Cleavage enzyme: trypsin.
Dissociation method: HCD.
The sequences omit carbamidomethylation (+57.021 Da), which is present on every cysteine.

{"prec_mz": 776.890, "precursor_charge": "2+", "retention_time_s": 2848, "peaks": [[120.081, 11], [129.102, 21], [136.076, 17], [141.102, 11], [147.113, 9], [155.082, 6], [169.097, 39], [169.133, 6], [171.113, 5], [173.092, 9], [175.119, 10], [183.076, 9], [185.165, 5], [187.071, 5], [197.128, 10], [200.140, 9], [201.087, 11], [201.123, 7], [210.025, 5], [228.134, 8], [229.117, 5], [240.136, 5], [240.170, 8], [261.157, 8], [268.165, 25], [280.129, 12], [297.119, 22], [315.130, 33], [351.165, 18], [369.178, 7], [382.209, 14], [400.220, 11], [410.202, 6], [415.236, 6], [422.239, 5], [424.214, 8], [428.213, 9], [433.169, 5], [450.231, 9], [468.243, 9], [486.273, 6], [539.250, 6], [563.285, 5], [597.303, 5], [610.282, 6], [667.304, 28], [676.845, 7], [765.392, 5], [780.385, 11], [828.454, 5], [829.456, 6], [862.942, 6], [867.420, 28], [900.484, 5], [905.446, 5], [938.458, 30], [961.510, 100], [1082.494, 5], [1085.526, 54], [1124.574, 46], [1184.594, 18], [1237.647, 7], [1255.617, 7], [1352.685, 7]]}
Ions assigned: y1 +K 147.113 | y2 +N 261.157 | y3 +Y 424.214 | y4 +D 539.250 | y5 +A 610.282 | y6 +G 667.304 | y7 +I 780.385 | y8 +S 867.420 | y9 +A 938.458 | y10 +F 1085.526 | y11 +V 1184.594 | y13 +PA 1352.685 | y13^2 676.845 | b2 +EA 201.087 | b4 +PA 369.178 | b5 +V 468.243 | y1-H2O 129.102 | b2-H2O 183.076 | b3-H2O 280.129 | b4-H2O 351.165 | b5-H2O 450.231 | b6-H2O 597.303 | a2 173.092 | internal AP-CO 141.102 | internal AP 169.097 | internal AV 171.113 | internal AD 187.071 | internal SI 201.123 | internal APA 240.136 | internal PAV 268.165 | internal PAVF 415.236 | internal PAVFA 486.273 | imm F 120.081 | imm Y 136.076
Top candidate: EAPAVFASIGADYNK
P(correct): 99%
Mods: none; Formula: C70H105N17O23; Monoisotopic mass: 1551.7569 Da; Intensity explained: 55%; Cleavages seen: 12 of 14; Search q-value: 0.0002
Probably co-isolated: EANIYPVQVSFER, 2+, precursor 776.39. Ions: y1 175.119 | b3 315.130 | b4 428.213 | y6 765.392 | y8 961.510 | y9 1124.574